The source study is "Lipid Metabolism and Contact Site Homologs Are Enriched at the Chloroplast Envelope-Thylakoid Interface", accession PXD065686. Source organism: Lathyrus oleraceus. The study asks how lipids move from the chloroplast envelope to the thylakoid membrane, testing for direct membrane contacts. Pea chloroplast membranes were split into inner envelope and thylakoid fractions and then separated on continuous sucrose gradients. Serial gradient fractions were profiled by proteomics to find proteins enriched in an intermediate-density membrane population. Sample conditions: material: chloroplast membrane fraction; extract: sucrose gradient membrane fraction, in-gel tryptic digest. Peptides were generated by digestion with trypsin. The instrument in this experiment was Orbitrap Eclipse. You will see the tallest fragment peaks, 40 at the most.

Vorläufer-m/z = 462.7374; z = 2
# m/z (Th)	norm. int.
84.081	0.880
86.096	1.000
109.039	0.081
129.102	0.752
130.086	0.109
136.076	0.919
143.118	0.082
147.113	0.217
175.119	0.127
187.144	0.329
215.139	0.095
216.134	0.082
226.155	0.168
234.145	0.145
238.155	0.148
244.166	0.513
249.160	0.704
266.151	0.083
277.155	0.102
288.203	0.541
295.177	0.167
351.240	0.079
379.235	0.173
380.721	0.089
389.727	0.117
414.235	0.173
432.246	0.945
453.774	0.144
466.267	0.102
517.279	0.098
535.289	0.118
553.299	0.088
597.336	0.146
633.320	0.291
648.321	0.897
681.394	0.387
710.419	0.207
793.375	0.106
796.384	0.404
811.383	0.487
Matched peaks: 84.081: imm(K-NH3), 86.096: imm(L/I), 129.102: y(1)-H2O, 130.086: y(1)-NH3, 136.076: imm(Y), 147.113: y(1), 216.134: y(2)-H2O, 234.145: y(2), 249.160: a(2), 277.155: b(2), 414.235: y(4)-H2O, 432.246: y(4), 648.321: y(6), 793.375: y(7)-H2O, 811.383: y(7)
Putative peptide: IYSEPTSK
Assignment confidence: almost certain
Formula: C41H65N9O15
Explained intensity: 61%
Backbone bonds with an ion: 5 of 7
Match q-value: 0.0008
Protein: Uncharacterized protein (KIW84_051591, A0A9D4WMH7)
Species: Pisum sativum
Observed mass: 923.460 Da
Order not shown by the fragments: S3-E4, P5-T6